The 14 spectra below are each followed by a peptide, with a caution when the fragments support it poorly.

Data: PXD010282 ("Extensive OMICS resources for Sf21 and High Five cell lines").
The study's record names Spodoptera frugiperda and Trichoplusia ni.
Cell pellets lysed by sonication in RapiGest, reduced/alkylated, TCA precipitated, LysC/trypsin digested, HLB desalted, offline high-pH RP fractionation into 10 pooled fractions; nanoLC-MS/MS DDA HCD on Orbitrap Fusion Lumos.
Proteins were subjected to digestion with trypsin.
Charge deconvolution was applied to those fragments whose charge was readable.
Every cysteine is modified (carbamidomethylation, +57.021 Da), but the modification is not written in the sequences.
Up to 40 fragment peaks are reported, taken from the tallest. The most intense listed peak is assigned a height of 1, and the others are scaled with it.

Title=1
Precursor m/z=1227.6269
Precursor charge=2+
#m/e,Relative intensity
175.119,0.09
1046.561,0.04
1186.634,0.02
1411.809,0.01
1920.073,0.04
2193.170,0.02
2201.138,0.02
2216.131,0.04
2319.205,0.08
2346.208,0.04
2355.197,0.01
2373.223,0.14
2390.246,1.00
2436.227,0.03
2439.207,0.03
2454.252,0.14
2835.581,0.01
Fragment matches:
y1+ +R: 175.119
y10+: 1046.561
y17+: 1920.073
y20+ +SGE: 2193.170
y13-NH3+: 1411.809
b21-CH4SO+: 2216.131
parent+: 2454.252
First choice: NM[Oxidation]SGELNYTIIRPAIVYGVGDR
Assignment confidence: 60%
Precursor neutral mass: 2453.239 Da

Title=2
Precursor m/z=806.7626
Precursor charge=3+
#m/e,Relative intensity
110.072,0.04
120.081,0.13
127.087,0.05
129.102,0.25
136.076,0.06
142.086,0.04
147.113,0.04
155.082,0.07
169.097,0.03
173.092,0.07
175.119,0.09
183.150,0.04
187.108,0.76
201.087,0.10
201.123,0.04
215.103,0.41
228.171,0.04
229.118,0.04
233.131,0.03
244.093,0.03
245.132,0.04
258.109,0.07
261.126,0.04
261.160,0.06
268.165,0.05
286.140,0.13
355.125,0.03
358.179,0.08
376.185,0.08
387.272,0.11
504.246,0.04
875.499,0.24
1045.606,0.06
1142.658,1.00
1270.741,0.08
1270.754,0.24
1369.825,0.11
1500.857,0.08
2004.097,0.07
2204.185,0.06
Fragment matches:
y1+ +R: 175.119
y3+ +IV: 387.272
y7+: 875.499
y9+ +GL: 1045.606
y10+ +P: 1142.658
y11+ +K: 1270.754
y12+ +V: 1369.825
y13+ +M: 1500.857
y18+: 2004.097
y20+ +AE: 2204.185
b2+ +DV: 215.103
b3+ +A: 286.140
a2+: 187.108
internal PG-CO: 127.087
internal PG: 155.082
internal AE-CO: 173.092
internal AE: 201.087
internal LD-CO: 201.123
internal VK: 228.171
internal LD: 229.118
internal GAD: 244.093
internal LM: 245.132
internal AEG: 258.109
internal PY: 261.126
internal FL: 261.160
internal PGL: 268.165
internal DFL: 376.185
imm F: 120.081
imm Y: 136.076
First choice: DVAEGADFLMVKPGLPYLDIVR
Assignment confidence: 99%
Error: -0.2 ppm
Precursor neutral mass: 2417.266 Da
Order not fixed by the main ion series: D1-V2, G5-L9, G14-L15, P16-D19, I20-V21

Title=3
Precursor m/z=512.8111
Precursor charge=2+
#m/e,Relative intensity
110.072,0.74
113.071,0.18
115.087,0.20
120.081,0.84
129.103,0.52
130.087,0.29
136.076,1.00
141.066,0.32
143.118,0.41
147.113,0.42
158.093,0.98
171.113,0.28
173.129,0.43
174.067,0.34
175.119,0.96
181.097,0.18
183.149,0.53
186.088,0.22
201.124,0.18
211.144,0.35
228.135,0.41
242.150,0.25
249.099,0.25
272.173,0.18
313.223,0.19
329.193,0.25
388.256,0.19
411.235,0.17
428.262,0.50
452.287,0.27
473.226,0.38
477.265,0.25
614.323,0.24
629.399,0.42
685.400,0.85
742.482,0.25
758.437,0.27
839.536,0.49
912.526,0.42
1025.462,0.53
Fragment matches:
y1+ +K: 147.113
y3+ +LQ: 388.256
y5+ +LQ: 629.399
y6+ +L: 742.482
y7+ +P: 839.536
b2+ +NA: 186.088
y1-H2O+: 129.103
y1-NH3+: 130.087
a2+: 158.093
internal PLLQ: 452.287
First choice: NAPLLQLQK
Assignment confidence: 99%
Error: -0.0 ppm
Precursor neutral mass: 1023.608 Da
Order not fixed by the main ion series: N1-A2, L5-Q6, L7-Q8

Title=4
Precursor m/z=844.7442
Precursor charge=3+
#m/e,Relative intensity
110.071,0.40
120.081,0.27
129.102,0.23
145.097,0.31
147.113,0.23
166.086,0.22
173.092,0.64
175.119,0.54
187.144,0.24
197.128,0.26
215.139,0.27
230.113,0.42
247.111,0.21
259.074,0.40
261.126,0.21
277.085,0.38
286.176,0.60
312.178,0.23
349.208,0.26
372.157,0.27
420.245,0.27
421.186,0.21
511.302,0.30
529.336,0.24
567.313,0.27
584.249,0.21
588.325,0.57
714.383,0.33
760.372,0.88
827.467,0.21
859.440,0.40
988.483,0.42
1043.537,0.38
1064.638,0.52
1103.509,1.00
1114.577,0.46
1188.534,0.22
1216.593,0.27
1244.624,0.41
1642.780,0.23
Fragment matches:
y1+ +R: 175.119
y2+ +H: 312.178
y4+ +YL: 588.325
y6+ +GD: 760.372
y7+ +V: 859.440
y8+ +E: 988.483
y9+ +D: 1103.509
y10+ +I: 1216.593
y15+: 1642.780
b2+ +TA: 173.092
b3+ +I: 286.176
a2+: 145.097
internal VM[Oxidation]: 247.111
internal M[Oxidation]L: 261.126
imm H: 110.071
First choice: TAIVM[Oxidation]LNMGGPTNIDEVGDYLHR
Assignment confidence: 60%
Not ruled out: TAIVMLNM[Oxidation]GGPTNIDEVGDYLHR - 35%
Precursor neutral mass: 2531.211 Da

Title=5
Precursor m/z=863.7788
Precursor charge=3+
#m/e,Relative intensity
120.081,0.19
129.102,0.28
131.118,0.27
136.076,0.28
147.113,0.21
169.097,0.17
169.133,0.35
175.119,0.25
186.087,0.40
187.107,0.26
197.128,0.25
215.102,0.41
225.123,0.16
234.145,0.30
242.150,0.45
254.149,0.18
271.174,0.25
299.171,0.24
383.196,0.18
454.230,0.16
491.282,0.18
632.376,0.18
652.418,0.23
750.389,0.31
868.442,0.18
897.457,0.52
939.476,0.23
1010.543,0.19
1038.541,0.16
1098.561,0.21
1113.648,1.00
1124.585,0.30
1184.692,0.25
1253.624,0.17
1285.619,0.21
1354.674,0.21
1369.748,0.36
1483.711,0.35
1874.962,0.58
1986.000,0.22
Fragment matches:
y1+ +K: 147.113
y2+ +S: 234.145
y5+ +SAV: 491.282
y8+ +YDV: 868.442
y9+ +A: 939.476
y10+ +V: 1038.541
y18+: 1874.962
b2+ +VD: 215.102
y1-H2O+: 129.102
y19-NH3+: 1986.000
a2+: 187.107
internal GLQ: 299.171
imm F: 120.081
imm Y: 136.076
First choice: VDTTGLQPGPHFTSIVAYDVSAVSK
Assignment confidence: 90%
Error: +0.9 ppm
Precursor neutral mass: 2588.315 Da
Order not fixed by the main ion series: V1-D2, T3-Q7, P8-I15, Y18-V20, S21-V23

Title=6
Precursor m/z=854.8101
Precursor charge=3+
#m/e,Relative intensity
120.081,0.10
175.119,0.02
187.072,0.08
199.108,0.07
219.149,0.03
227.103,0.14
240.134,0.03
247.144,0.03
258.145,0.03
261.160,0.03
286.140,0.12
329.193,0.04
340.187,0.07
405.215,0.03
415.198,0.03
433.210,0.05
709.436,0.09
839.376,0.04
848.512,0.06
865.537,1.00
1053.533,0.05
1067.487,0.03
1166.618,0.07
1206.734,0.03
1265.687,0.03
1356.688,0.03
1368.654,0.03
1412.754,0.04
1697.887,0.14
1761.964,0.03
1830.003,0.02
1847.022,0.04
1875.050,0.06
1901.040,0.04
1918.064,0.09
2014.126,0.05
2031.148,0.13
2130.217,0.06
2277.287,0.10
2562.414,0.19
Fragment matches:
y1+ +R: 175.119
y3+ +PG: 329.193
y8+: 865.537
y11+ +IID: 1206.734
y17+: 1847.022
y18+ +A: 1918.064
y19+ +L: 2031.148
y20+ +V: 2130.217
y21+ +F: 2277.287
b2+ +EG: 187.072
b3+ +V: 286.140
b4+ +F: 433.210
b13+: 1356.688
b16+ +IID: 1697.887
y8-NH3+: 848.512
y17-NH3+: 1830.003
y18-NH3+: 1901.040
y19-NH3+: 2014.126
b4-H2O+: 415.198
a3+: 258.145
a4+: 405.215
parent+: 2562.414
internal VF-CO: 219.149
internal VF: 247.144
imm F: 120.081
First choice: EGVFVLAASNRPDIIDPAVLRPGR
Assignment confidence: 90%
Error: +0.3 ppm
Precursor neutral mass: 2561.408 Da
Order not fixed by the main ion series: E1-G2, A8-D13, I14-D16, P17-R21, P22-G23

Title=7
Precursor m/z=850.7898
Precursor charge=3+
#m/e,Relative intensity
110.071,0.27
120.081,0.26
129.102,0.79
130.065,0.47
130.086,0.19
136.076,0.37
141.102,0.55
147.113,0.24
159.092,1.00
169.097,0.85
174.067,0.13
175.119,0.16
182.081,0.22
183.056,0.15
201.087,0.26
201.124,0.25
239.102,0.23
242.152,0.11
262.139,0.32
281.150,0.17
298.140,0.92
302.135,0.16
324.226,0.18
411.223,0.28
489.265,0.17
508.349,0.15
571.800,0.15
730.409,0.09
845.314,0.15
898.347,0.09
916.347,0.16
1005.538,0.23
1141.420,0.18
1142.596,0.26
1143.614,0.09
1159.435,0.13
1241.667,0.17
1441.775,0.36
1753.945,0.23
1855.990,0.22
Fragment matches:
y1+ +K: 147.113
y2+ +D: 262.139
y4+ +NI: 489.265
y6+ +LQ: 730.409
y8+ +QF: 1005.538
y9+ +H: 1142.596
y9++: 571.800
y10+ +V: 1241.667
y12+ +SI: 1441.775
y16+: 1855.990
y1-NH3+: 130.086
a2+: 129.102
internal PAE: 298.140
internal TEA: 302.135
internal PAEL: 411.223
imm H: 110.071
imm F: 120.081
First choice: GVPAELQTEAISIVHQFLQNIDK
Assignment confidence: 80%
Not ruled out: GVPTEIQAEAISLVHQFLQNIDK - 10%
Precursor neutral mass: 2549.348 Da

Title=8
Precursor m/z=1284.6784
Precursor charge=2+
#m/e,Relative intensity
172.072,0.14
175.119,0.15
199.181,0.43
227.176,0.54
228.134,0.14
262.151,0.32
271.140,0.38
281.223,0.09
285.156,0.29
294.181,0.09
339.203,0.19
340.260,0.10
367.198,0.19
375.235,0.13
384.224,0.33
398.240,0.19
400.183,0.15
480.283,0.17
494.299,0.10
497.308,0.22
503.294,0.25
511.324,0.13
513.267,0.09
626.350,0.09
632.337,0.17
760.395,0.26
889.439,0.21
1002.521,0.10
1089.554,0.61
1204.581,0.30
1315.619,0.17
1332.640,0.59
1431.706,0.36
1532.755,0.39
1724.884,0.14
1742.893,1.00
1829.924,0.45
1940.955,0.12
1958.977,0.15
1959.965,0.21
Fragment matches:
y1+ +R: 175.119
y2+ +S: 262.151
y3+ +I: 375.235
y4+ +Q: 503.294
y5+ +E: 632.337
y6+ +Q: 760.395
y7+ +E: 889.439
y8+ +L: 1002.521
y9+ +S: 1089.554
y10+ +D: 1204.581
y11+ +Q: 1332.640
y12+ +V: 1431.706
y13+ +T: 1532.755
y15+ +PL: 1742.893
y16+ +S: 1829.924
y17+ +E: 1958.977
b2+ +II: 227.176
b3+ +I: 340.260
b5+ +NG: 511.324
y11-NH3+: 1315.619
y15-H2O+: 1724.884
y17-H2O+: 1940.955
b5-NH3+: 494.299
a2+: 199.181
internal NG: 172.072
internal IN: 228.134
internal NGV: 271.140
internal ING: 285.156
internal INGV: 384.224
internal IING: 398.240
internal NGVE: 400.183
y17+ isotope: 1959.965
First choice: IIINGVESPLTVQDSLEQEQISR
Assignment confidence: 99%
Error: -0.8 ppm
Precursor neutral mass: 2567.342 Da
Order not fixed by the main ion series: N4-G5, P9-L10

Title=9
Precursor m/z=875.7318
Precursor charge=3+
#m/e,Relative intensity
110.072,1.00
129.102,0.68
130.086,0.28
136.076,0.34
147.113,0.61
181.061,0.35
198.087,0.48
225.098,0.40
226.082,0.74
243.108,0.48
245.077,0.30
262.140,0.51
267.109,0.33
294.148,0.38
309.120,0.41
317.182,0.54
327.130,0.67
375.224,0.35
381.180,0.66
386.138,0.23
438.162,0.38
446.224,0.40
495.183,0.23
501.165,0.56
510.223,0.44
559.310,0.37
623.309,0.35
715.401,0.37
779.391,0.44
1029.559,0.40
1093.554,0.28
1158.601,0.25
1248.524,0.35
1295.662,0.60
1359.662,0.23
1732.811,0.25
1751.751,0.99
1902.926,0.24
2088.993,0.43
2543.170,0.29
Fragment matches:
y1+ +K: 147.113
y2+ +M[Oxidation]: 294.148
y3+ +S: 381.180
y4+ +E: 510.223
y5+ +I: 623.309
y7+ +GV: 779.391
y10+ +SVQ: 1093.554
y12+ +HE: 1359.662
y15+ +MLE: 1732.811
b2+ +QN: 243.108
y1-H2O+: 129.102
y1-NH3+: 130.086
y3-CH4SO+: 317.182
y4-CH4SO+: 446.224
y5-CH4SO+: 559.310
y7-CH4SO+: 715.401
y10-CH4SO+: 1029.559
y11-CH4SO+: 1158.601
y12-CH4SO+: 1295.662
y17-CH4SO+: 1902.926
y19-CH4SO+: 2088.993
b2-H2O+: 225.098
b2-NH3+: 226.082
b3-NH3+: 327.130
b11-H2O+: 1248.524
internal EH: 267.109
imm H: 110.072
imm Y: 136.076
First choice: QNTEGEYAMLEHESVQGVIESM[Oxidation]K
Assignment confidence: 90%
Error: +0.1 ppm
Precursor neutral mass: 2624.174 Da
Order not fixed by the main ion series: Q1-N2, T3-A8, M9-E11, H12-E13, S14-Q16, G17-V18

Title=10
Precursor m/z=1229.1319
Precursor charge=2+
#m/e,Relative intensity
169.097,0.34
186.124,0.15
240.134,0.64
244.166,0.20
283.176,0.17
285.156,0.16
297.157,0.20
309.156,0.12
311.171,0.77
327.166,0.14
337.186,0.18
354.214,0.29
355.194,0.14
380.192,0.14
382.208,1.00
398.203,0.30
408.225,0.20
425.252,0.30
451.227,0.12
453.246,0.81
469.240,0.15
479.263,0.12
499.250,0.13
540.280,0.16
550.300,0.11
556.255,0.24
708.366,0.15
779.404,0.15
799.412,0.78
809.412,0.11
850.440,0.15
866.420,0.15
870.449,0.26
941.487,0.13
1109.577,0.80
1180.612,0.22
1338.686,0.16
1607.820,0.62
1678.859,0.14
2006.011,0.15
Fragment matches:
y15+: 1678.859
b5+: 469.240
b6+ +A: 540.280
b8+ +AP: 708.366
b9+ +A: 779.404
b5-H2O+: 451.227
First choice: GGKPEAAPATPDDARKLPNADHTK
Assignment confidence: 55%
Precursor neutral mass: 2456.249 Da

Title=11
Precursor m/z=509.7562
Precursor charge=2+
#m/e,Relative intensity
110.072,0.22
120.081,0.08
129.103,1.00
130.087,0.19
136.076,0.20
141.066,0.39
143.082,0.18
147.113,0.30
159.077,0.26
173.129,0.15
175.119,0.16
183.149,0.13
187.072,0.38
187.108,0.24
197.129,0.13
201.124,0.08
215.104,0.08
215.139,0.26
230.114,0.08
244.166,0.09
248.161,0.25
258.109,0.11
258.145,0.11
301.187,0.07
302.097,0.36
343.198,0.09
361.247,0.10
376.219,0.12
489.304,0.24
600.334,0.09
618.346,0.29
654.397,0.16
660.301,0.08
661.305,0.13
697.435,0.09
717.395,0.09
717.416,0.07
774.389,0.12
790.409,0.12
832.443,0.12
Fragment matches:
y1+ +K: 147.113
y2+ +T: 248.161
y3+ +L: 361.247
y5+ +GA: 489.304
y6+ +E: 618.346
y7+ +V: 717.416
y8+ +D: 832.443
b2+ +AD: 187.072
b3+ +D: 302.097
y1-H2O+: 129.103
y1-NH3+: 130.087
y6-H2O+: 600.334
a2+: 159.077
internal EGA: 258.109
internal GALT: 343.198
First choice: ADDVEGALTK
Assignment confidence: 99%
Error: -0.0 ppm
Precursor neutral mass: 1017.498 Da
Order not fixed by the main ion series: A1-D2, G6-A7

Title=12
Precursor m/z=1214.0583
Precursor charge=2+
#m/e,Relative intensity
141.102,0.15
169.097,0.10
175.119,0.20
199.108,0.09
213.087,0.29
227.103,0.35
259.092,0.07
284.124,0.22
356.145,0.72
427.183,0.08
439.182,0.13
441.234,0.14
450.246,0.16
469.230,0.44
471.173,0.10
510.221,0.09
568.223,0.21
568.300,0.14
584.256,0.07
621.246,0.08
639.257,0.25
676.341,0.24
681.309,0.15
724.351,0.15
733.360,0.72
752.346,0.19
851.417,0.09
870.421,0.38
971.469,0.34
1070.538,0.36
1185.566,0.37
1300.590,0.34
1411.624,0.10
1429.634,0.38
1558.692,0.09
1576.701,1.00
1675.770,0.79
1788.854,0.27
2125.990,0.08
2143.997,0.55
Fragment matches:
y1+ +R: 175.119
y3+ +FQ: 450.246
y5+ +PE: 676.341
y6+ +G: 733.360
y7+ +H: 870.421
y8+ +T: 971.469
y9+ +V: 1070.538
y10+ +D: 1185.566
y11+ +D: 1300.590
y12+ +E: 1429.634
y13+ +F: 1576.701
y14+ +V: 1675.770
y15+ +I: 1788.854
y18+ +PEE: 2143.997
b2+ +AP: 169.097
b3+ +D: 284.124
b5+ +PE: 510.221
b6+ +E: 639.257
b7+ +I: 752.346
b8+ +V: 851.417
y12-H2O+: 1411.624
y13-H2O+: 1558.692
y18-H2O+: 2125.990
b6-H2O+: 621.246
a2+: 141.102
a7+: 724.351
internal PE-CO: 199.108
internal PD: 213.087
internal PE: 227.103
internal EE: 259.092
internal PEE: 356.145
internal PDPE: 439.182
internal PEEI: 469.230
internal DPEE: 471.173
internal PDPEE: 568.223
internal PEEIV: 568.300
internal PDPEEI: 681.309
First choice: APDPEEIVFEDDVTHGPEFQR
Assignment confidence: 99%
Error: -0.2 ppm
Precursor neutral mass: 2426.102 Da
Order not fixed by the main ion series: A1-P2, P4-E5, P17-E18, F19-Q20

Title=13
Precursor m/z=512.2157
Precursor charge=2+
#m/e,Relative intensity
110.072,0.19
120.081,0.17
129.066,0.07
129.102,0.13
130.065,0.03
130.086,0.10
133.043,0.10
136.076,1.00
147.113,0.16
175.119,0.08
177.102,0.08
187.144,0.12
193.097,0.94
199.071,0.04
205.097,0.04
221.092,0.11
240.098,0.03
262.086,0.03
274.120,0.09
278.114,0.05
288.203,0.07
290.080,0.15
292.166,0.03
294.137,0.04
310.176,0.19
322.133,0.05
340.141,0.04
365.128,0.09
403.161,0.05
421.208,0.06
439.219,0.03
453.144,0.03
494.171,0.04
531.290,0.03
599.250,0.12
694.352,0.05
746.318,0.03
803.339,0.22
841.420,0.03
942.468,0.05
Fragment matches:
y1+ +K: 147.113
y2+ +Y: 310.176
y3+ +E: 439.219
y4+ +C: 599.250
y5+ +F: 746.318
y6+ +G: 803.339
b2+ +GY: 221.092
b3+ +G: 278.114
y1-H2O+: 129.102
y1-NH3+: 130.086
y2-H2O+: 292.166
y3-H2O+: 421.208
a2+: 193.097
internal GF-CO: 177.102
internal GF: 205.097
internal CE-CO: 262.086
internal CE: 290.080
internal GFC: 365.128
internal CEY: 453.144
internal GFCE: 494.171
imm F: 120.081
imm C(cam): 133.043
imm Y: 136.076
First choice: GYGFCEYK
Assignment confidence: 99%
Error: +0.1 ppm
Precursor neutral mass: 1022.417 Da
Order not fixed by the main ion series: G1-Y2

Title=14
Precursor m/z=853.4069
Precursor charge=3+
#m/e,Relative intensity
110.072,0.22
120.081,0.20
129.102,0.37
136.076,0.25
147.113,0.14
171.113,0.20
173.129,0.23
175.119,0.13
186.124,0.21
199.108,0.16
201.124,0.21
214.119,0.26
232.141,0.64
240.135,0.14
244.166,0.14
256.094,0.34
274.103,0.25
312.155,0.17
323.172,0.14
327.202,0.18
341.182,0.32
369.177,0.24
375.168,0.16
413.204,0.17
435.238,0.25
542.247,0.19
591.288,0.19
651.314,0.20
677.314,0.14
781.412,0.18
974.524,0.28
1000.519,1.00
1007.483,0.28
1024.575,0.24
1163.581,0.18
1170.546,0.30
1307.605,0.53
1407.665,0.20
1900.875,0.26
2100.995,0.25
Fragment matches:
y1+ +K: 147.113
y3+ +CK: 435.238
y5+ +TD: 651.314
y8+ +LQD: 1007.483
y9+ +Y: 1170.546
y10+ +H: 1307.605
y15+: 1900.875
y17+ +TV: 2100.995
b3+ +EGS: 274.103
y1-H2O+: 129.102
b3-H2O+: 256.094
b4-H2O+: 369.177
imm H: 110.072
imm Y: 136.076
First choice: EGSLATVTYETVHYLQDTDCKK
Assignment confidence: 90%
Error: -0.7 ppm
Precursor neutral mass: 2557.199 Da
Order not fixed by the main ion series: E1-S3, L4-A5, T6-V7, T8-V12, L15-D17, T18-D19, C20-K21